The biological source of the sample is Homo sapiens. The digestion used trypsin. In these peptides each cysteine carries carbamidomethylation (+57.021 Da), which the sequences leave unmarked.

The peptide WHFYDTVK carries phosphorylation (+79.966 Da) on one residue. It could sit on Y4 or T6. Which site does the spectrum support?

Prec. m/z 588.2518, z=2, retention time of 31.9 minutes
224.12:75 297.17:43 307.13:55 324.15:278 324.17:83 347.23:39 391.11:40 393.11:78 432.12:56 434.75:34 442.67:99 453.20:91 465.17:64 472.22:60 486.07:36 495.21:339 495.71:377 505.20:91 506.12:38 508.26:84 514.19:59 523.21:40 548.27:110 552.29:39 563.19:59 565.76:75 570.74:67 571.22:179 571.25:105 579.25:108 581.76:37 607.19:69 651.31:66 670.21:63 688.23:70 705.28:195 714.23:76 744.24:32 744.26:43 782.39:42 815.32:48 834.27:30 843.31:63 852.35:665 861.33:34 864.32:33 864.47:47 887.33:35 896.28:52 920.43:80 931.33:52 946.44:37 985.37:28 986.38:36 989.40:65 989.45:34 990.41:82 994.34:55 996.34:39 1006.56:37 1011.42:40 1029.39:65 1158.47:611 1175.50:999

The modified site is Y4, giving WHFY[Phospho]DTVK. Ion evidence (y3 at 347.23 and b4 at 714.23) fits Y4, not T6.

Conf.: 99%
Marked peaks: 347.23 -> y3, 705.28 -> y5, 852.35 -> y6, 989.40 -> y7, 495.21 -> y7++, 324.15 -> b2, 714.23 -> b4, 1029.39 -> b7, 453.20 -> b3-H2O, 579.25 -> precursor-H2O++, 495.71 -> y7++ iso1